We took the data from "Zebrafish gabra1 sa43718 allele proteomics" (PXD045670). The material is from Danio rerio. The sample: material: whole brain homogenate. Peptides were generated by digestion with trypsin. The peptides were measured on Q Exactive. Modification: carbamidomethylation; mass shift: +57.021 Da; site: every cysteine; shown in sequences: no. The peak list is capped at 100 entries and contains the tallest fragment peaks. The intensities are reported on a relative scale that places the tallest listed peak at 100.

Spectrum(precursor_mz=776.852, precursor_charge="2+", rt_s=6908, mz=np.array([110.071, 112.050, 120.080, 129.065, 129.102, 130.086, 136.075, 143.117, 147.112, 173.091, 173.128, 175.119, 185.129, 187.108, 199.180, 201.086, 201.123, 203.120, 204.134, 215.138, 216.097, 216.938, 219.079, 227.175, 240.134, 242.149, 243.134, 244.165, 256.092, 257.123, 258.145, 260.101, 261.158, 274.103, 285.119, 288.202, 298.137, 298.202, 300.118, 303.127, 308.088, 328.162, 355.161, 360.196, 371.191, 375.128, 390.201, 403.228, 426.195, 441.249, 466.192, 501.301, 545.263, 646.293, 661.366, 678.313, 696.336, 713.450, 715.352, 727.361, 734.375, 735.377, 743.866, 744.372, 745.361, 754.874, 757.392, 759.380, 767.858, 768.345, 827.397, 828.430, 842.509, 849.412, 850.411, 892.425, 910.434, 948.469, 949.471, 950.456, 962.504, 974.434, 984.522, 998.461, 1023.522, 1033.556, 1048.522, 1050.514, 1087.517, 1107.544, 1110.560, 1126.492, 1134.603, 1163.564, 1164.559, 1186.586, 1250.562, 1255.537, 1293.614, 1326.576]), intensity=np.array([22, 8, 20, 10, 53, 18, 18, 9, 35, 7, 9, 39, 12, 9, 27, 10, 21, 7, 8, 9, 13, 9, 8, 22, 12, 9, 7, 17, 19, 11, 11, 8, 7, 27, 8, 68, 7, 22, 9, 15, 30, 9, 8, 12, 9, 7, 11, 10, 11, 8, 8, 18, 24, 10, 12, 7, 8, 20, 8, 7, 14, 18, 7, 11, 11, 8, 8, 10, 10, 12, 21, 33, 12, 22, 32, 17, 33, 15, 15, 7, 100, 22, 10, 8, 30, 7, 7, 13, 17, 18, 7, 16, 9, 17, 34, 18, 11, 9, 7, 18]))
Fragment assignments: [(175.119, "y1 +R"), (288.202, "y2 +L"), (403.228, "y3 +D"), (827.397, "y7"), (974.434, "y8 +M(ox)"), (1087.517, "y9 +L"), (303.127, "b3 +SSQ"), (466.192, "b4 +Y"), (910.434, "y8-CH4SO"), (1023.522, "y9-CH4SO"), (1186.586, "y10-CH4SO"), (285.119, "b3-H2O"), (768.345, "precursor-NH3^2"), (110.071, "immonium H"), (136.075, "immonium Y")]
Best hit: SSQYLM(ox)DTAHDLR - fairly confident
Modified residues: oxidation on M6
Calculated monoisotopic mass: 1551.6988 Da
Matched intensity: 21%
Bond coverage: 7 of 12
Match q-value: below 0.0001
From protein: Leucine--tRNA ligase, cytoplasmic (lars1b, A0AC58IBG7)
Position in protein: 899-911
Taxon: Danio rerio
Neutral mass: 1551.689 Da
Residues whose order the peaks leave open: S1-Q3, D7-H10
Looks chimeric with: ASDLGGTVDTGSAGSVR (2+, m/z 775.38): b3 274.103, y8 734.375, y10 948.469, y13 1163.564